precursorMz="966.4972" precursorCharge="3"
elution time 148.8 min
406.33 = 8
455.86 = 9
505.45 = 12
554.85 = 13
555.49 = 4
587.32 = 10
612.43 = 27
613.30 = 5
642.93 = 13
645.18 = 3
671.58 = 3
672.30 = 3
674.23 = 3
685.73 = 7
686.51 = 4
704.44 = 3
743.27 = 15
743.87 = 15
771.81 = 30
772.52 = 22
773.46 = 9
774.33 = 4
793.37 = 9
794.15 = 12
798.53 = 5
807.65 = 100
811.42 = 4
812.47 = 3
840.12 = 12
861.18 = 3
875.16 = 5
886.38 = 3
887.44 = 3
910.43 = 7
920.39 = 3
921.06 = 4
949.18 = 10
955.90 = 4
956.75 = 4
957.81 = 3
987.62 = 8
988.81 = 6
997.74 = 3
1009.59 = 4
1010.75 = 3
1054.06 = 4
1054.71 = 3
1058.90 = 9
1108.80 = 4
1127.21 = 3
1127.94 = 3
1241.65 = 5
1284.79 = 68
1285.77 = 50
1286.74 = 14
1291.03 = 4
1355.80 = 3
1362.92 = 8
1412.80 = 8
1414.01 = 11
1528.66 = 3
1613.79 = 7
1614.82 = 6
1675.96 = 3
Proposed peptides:
  [TMT6plex]-IEN[Deamidated]SHVVVDFDGAPEATIQDLLER - highly likely, 95%
Formula: C124[13C]4H202N31[15N]O44 | Calculated monoisotopic mass: 2896.4657 Da | Matched intensity: 64% | Backbone bonds with an ion: 12 of 23 | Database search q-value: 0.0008 | Protein's organism: Paratrimastix pyriformis | Measured neutral mass: 2896.470 Da
Fragment annotation:
406.33	b5++
455.86	b6++
505.45	b7++
554.85	b8++
587.32	b3
612.43	b9++
642.93	y11++
743.87	b11++
773.46	y6
774.33	y6 M+1
793.37	b5-H2O
798.53	b13-H2O++
807.65	b13++
811.42	b5
910.43	b6
987.62	y8
988.81	y8 M+1
1009.59	b7
1010.75	b7 M+1
1054.06	b18-H2O++
1108.80	b8
1127.21	b19++
1284.79	y11
1285.77	y11 M+1
1355.80	y12
1412.80	y13
1613.79	b13
1614.82	b13 M+1

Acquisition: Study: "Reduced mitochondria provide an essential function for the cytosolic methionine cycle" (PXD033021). Biological source: Paratrimastix pyriformis. Conditions of this sample: material: cells; tmt channels: differential centrifugation subcellular fractions (LOPIT). Proteins were cut into peptides with trypsin. The measurements used Orbitrap Fusion as the mass spectrometer and CID for fragmentation. Fragment tolerance: 0.5 m/z.